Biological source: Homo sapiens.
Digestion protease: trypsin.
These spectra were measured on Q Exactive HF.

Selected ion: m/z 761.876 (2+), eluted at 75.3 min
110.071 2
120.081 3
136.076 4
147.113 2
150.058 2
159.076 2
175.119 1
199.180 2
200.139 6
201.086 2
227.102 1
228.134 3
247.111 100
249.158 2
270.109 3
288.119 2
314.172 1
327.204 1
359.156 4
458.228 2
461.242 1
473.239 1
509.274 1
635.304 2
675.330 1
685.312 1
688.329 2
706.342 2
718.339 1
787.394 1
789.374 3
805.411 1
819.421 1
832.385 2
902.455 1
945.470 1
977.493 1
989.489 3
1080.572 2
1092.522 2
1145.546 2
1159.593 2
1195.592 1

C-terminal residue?
The residue is methionine (M).

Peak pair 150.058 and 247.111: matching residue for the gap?
Measured gap 97.053 versus residue mass 97.053: a match to proline (P).

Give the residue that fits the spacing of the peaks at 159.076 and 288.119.
The observed gap, 129.043, agrees with the residue mass of glutamate (E), 129.043.

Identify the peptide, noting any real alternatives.
GTEAVGSTFLEAIPM
Confidence in the match: near certain

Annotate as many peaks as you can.
120.08 immonium F; 150.06 y1; 159.08 b2; 201.09 EA internal; 228.13 AVG internal; 247.11 y2; 270.11 b3-H2O; 288.12 b3; 314.17 LEA internal; 359.16 b4; 458.23 b5; 461.24 FLEA internal; 685.31 b8-H2O; 832.39 b9-H2O; 945.47 b10-H2O; 1092.52 b11; 1145.55 b12-H2O

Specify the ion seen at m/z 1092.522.
m/z 1092.522 represents b11, namely the first 11 residues (GTEAVGSTFLE), charge 1+.

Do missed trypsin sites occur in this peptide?
No missed sites.

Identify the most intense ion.
m/z 247.111, ion y2, the last 2 residues (PM), charge 1+.

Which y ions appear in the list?
y1 and y2.